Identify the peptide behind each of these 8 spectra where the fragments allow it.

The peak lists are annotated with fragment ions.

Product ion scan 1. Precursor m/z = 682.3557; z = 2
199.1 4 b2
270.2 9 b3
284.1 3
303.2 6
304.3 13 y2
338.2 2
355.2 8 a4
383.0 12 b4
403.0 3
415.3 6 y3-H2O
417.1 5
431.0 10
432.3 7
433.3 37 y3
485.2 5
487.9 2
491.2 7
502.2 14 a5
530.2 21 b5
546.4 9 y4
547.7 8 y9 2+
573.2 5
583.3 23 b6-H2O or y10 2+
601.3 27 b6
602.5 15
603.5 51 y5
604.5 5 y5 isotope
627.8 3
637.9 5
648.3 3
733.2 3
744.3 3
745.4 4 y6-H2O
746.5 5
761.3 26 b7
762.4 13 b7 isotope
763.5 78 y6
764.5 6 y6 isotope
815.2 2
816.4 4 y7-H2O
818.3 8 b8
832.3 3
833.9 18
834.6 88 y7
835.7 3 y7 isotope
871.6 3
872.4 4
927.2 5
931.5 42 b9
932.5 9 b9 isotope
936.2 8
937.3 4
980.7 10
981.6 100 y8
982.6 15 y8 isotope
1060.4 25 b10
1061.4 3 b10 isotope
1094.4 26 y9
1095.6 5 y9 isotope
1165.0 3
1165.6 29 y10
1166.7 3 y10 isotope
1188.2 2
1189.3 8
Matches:
- VVALFAC[+57.0215]GLEQ[+0.9840]R (0.90)
Share of listed intensity explained: 82% | Protein match: DNA topoisomerase 4 subunit A (parC, Q45066) | Neutral mass: 1362.697 Da

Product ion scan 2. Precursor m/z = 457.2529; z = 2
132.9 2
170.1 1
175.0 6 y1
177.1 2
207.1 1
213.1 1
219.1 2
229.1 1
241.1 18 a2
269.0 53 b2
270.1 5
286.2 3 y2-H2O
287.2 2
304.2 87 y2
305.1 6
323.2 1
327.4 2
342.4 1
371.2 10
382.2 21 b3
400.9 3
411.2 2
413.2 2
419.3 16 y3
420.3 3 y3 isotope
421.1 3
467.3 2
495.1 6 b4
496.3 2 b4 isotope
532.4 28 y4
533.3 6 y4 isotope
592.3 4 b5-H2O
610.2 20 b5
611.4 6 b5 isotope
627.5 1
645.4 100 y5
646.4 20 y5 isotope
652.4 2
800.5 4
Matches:
- [+26.0157]-IELIDER (0.80)
- another sequence or form (0.20)
Neutral mass: 912.491 Da

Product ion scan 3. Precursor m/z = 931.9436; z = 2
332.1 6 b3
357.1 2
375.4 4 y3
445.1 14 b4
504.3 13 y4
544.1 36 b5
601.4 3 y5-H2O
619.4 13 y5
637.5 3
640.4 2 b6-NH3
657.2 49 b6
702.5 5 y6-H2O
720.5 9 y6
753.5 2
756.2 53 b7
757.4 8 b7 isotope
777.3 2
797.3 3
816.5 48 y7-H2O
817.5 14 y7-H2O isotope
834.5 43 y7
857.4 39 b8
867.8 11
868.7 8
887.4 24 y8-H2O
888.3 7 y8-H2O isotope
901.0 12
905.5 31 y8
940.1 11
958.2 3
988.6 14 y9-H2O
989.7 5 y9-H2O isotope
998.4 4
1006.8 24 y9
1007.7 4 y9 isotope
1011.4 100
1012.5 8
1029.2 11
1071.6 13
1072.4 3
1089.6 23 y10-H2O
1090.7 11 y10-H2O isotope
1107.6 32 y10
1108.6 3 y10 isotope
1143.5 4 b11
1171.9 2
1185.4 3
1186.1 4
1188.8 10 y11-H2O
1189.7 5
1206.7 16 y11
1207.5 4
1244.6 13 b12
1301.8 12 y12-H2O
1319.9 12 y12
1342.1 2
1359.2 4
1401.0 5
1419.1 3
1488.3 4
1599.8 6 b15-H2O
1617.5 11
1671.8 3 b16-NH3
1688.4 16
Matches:
- [+27.9949]-GMDIVIVTTANTDEEAR (0.90)
Share of listed intensity explained: 70% | Protein match: Large ribosomal subunit protein uL5 (rplE, P12877) | Neutral mass: 1861.873 Da

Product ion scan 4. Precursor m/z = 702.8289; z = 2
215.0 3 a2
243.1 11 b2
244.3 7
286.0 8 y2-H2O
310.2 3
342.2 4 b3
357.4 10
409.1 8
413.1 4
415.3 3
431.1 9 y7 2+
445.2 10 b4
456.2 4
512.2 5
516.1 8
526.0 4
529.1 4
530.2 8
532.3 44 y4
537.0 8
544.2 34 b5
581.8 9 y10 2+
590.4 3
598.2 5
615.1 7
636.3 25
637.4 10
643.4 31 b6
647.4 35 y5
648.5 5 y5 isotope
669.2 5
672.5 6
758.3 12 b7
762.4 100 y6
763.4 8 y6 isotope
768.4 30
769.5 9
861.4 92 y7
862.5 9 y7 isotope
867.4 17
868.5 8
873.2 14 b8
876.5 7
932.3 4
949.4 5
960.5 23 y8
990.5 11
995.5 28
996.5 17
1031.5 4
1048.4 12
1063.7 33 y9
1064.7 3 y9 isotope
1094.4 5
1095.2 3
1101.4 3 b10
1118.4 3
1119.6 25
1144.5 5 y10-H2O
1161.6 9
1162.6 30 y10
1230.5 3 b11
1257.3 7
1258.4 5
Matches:
- IEVCVVDDPMER (0.99)
Share of listed intensity explained: 61% | Protein match: Uncharacterized protein YurQ (yurQ, O32158) | Neutral mass: 1403.643 Da

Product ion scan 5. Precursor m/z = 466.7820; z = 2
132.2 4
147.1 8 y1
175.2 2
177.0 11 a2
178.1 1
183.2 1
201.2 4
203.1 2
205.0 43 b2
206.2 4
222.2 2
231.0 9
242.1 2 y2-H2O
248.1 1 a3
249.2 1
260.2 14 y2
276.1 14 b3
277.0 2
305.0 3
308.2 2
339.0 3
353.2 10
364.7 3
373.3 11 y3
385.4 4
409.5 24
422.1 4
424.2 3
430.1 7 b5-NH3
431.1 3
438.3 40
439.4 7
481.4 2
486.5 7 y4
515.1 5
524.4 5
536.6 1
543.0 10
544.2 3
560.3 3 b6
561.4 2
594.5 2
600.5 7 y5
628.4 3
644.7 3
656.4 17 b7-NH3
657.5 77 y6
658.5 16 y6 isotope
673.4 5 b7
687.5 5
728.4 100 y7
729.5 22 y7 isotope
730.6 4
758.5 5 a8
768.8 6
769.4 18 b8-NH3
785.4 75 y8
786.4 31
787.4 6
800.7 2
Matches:
- FGAGNILLK (0.99)
Share of listed intensity explained: 67% | Protein match: Small ribosomal subunit protein uS5 (rpsE, P21467) | Neutral mass: 931.549 Da

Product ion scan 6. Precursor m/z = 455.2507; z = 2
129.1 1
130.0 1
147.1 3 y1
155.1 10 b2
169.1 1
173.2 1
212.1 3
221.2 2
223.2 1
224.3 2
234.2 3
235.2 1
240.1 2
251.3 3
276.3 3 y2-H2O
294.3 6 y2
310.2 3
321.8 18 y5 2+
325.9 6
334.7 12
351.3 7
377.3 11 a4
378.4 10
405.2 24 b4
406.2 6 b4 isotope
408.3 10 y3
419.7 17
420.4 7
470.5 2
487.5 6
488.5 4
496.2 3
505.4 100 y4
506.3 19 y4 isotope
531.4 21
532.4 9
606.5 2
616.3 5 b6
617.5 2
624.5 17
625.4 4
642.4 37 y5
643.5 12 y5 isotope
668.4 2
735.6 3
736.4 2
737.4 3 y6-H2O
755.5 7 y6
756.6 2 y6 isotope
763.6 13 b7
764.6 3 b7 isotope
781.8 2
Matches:
- [+26.0157]-AGIHPNFK (0.80)
- another sequence or form (0.20)
Neutral mass: 908.487 Da

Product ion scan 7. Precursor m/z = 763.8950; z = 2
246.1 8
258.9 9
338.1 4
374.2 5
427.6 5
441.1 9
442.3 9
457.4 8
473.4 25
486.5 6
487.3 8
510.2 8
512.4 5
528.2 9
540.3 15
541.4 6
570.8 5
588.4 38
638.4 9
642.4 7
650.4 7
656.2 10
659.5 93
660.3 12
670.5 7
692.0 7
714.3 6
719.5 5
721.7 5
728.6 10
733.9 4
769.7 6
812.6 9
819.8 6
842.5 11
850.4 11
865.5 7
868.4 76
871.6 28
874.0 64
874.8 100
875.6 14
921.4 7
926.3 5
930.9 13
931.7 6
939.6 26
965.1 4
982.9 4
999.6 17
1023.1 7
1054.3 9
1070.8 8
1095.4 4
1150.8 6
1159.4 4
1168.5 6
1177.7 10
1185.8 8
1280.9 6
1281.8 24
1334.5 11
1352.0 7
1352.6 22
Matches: unassigned
Neutral mass: 1525.775 Da

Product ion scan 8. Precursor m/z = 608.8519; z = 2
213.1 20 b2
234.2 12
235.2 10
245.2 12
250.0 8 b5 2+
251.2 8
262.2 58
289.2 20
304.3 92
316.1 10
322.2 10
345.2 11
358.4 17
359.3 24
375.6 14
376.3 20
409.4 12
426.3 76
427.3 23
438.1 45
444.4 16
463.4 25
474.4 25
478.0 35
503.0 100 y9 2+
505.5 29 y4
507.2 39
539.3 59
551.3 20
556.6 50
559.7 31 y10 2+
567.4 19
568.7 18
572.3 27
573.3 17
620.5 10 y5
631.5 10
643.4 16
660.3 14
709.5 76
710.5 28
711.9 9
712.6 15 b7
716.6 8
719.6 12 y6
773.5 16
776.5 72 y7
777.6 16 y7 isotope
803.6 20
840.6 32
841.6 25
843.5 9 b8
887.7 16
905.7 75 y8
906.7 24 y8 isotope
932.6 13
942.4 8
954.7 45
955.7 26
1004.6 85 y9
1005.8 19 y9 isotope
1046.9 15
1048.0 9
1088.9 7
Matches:
- VLVEGVN[+0.9840]MVKK (0.98)
Share of listed intensity explained: 30% | Protein match: Large ribosomal subunit protein uL24 (rplX, P0CI78) | Neutral mass: 1215.689 Da

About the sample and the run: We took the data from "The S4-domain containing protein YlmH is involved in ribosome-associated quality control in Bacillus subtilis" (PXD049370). The analysed material came from Bacillus subtilis subsp. subtilis str. 168. Peptides were generated by digestion with trypsin. Note that the instrument was Q Exactive Plus. Fragment m/z values are accurate only to about 0.5.